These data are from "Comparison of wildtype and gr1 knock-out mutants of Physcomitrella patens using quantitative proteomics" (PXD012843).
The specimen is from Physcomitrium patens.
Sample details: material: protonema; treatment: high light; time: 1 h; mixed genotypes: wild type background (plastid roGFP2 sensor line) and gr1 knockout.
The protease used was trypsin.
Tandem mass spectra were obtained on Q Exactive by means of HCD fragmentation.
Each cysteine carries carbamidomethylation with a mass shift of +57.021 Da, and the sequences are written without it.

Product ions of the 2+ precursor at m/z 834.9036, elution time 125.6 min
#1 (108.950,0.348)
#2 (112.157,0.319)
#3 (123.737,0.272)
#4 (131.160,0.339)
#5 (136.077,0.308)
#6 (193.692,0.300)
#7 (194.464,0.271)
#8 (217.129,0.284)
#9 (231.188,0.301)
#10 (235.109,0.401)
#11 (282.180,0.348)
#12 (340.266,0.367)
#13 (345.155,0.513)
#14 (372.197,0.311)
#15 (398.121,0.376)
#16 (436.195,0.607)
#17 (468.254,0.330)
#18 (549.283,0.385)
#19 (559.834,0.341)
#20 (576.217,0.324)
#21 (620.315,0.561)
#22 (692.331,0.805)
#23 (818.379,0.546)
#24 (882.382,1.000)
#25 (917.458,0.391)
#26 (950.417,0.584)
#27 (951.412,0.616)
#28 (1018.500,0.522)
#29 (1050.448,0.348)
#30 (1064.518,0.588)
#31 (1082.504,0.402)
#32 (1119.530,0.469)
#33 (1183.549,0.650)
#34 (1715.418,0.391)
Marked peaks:
436.195,y4+
549.283,y5+
620.315,y6+
882.382,y8+
1082.504,y10+
1183.549,y11+
372.197,y4-CH4SO+
818.379,y8-CH4SO+
917.458,y9-CH4SO+
1018.500,y10-CH4SO+
282.180,b3-H2O+
468.254,b5-H2O+
What it could be: {"VSLGETTVDM(ox)AIGGM(ox)R": 0.90}
Molecular formula: C67H117N19O26S2
Theoretical neutral mass: 1667.7859 Da
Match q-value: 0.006
Order not fixed by the main ion series: V1-E5, T7-V8, D9-M10, G13-R16